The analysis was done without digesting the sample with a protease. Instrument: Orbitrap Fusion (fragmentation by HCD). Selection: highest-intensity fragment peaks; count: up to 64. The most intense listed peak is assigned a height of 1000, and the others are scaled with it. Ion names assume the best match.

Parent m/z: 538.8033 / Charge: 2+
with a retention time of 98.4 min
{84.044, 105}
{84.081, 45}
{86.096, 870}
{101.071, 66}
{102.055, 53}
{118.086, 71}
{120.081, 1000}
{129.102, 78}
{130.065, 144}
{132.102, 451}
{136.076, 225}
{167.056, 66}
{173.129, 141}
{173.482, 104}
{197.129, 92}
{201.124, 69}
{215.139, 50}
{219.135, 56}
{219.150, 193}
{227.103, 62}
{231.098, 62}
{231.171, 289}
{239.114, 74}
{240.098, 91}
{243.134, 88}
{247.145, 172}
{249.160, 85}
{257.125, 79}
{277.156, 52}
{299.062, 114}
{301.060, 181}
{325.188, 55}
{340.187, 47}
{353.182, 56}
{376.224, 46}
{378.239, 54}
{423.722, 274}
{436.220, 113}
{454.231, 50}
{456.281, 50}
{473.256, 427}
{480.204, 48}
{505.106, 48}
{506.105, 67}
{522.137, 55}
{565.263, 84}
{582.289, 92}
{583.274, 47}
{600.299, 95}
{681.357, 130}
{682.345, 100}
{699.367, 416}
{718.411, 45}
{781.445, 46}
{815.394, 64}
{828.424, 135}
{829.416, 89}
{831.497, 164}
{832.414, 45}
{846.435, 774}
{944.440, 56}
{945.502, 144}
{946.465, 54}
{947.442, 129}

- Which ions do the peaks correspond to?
  - 132.102: y1 +L
- 231.171: y2 +V
- 378.239: y3 +F
- 257.125: b2 +QQ
- 600.299: b5 +ITE
- 699.367: b6 +V
- 846.435: b7 +F
- 945.502: b8 +V
- 239.114: b2-18
- 240.098: b2-17
- 353.182: b3-17
- 454.231: b4-17
- 582.289: b5-18
- 583.274: b5-17
- 681.357: b6-18
- 682.345: b6-17
- 828.424: b7-18
- 829.416: b7-17
- 101.071: a1
- 197.129: int. IT-18
- 215.139: int. IT
- 219.150: int. VF-28
- 231.098: int. TE
- 247.145: int. VF
- 84.044: imm(E-18)
- 86.096: imm(L/I)
- 102.055: imm(E)
- 120.081: imm(F)

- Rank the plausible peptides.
  QQITEVFVL 0.99

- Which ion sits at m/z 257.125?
  m/z 257.125 is assigned as b2, that is, the first 2 residues (QQ), charge 1+.

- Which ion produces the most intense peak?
  For m/z 120.081, the assignment is imm(F): the immonium ion of phenylalanine.

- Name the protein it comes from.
  Proliferation marker protein Ki-67 (MKI67, P46013), residues 3103 to 3111.